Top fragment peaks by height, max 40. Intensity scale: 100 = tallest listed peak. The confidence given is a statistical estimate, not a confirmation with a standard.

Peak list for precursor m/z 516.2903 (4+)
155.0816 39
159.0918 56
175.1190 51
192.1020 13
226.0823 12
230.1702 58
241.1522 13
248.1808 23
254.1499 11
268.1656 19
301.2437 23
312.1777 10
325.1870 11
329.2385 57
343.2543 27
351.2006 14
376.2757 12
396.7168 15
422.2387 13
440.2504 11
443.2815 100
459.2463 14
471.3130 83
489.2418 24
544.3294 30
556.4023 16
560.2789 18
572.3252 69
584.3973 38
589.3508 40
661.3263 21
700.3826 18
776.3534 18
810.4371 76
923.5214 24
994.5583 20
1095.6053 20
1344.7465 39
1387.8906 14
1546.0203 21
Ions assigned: {"y1 +R": 175.1190, "y2 +H": 312.1777, "y3 +F": 459.2463, "y6 +HTL": 810.4371, "y7 +I": 923.5214, "y8 +A": 994.5583, "y9 +T": 1095.6053, "b1 +(tmt)-V": 329.2385, "b2 +N": 443.2815, "b3 +E": 572.3252, "b4 +Q": 700.3826, "y6-H2O++": 396.7168, "y12-H2O": 1344.7465, "a1": 301.2437, "a3": 544.3294, "internal PG": 155.0816, "internal PGL": 268.1656, "internal PGLTA": 440.2504, "cleaved tag": 230.1702}
Ranking:
1) (tmt)-VNEQPGLTAIHTLFHR: 99%
Elemental formula: C90[13C]4H149N26[15N]O25 | Matched intensity: 58% | Bonds covered: 11 of 15 | Precursor neutral mass: 2061.132 Da | Residues whose order the peaks leave open: P5-L7, H11-L13

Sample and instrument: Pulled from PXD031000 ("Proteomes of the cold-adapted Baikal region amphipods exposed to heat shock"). Sample conditions: organism: Eulimnogammarus cyaneus; material: whole body; mixed conditions: heat shock (24.6 °C, 24 h), control 6 °C before and after exposition, pooled reference. Proteins were digested with trypsin. Run on Q Exactive. Processing: isotope clusters collapsed and converted to charge 1; other peaks left as measured.